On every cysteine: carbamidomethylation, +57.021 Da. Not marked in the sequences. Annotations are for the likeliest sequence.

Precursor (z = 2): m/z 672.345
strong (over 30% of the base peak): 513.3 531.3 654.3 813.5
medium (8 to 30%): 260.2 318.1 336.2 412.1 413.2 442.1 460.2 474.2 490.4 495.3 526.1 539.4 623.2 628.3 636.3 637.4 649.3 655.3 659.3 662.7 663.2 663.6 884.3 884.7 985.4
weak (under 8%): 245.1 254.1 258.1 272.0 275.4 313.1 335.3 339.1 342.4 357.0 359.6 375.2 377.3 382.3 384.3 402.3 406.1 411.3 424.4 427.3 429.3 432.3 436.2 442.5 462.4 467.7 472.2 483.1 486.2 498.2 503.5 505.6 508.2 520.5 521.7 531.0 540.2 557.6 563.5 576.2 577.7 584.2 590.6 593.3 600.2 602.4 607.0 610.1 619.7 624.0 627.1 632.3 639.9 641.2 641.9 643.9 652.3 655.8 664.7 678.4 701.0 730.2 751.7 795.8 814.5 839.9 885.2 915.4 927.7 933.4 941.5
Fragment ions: 474.2 [y4] | 602.4 [y6 +GA] | 813.5 [y8 +PN] | 884.3 [y9 +A] | 985.4 [y10 +T] | 460.2 [b5] | 531.3 [b6 +A] | 628.3 [b7 +P] | 941.5 [b11] | 442.1 [b5-18] | 513.3 [b6-18] | 432.3 [a5] | 663.2 [precursor-18(2+)] | 814.5 [y8 M+1]
Plausible peptides: {"SASLTAPNGAAQQK": "99%"}
Modifications: none
Chemical formula: C55H94N18O21
Calculated mass: 1342.6841 Da
Share of listed intensity explained: 30%
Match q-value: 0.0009
From protein: PKZILLA-1 giant polyketide synthase (PKZILLA-1, A0AB34IYJ6)
Neutral mass: 1342.675 Da
Residues the ladder does not order: S1-L4, G9-A10, Q12-K14

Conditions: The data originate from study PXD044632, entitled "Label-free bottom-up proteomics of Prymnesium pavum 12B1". Species of origin: Prymnesium parvum. The sample: strain: 12B1; material: lyophilized cell pellet; extract: tryptic peptides (urea/SDS lysate). The digestion used trypsin. Fragment spectra were generated by CID and measured on Orbitrap Fusion. The fragment scans are low resolution (about ±0.5 m/z).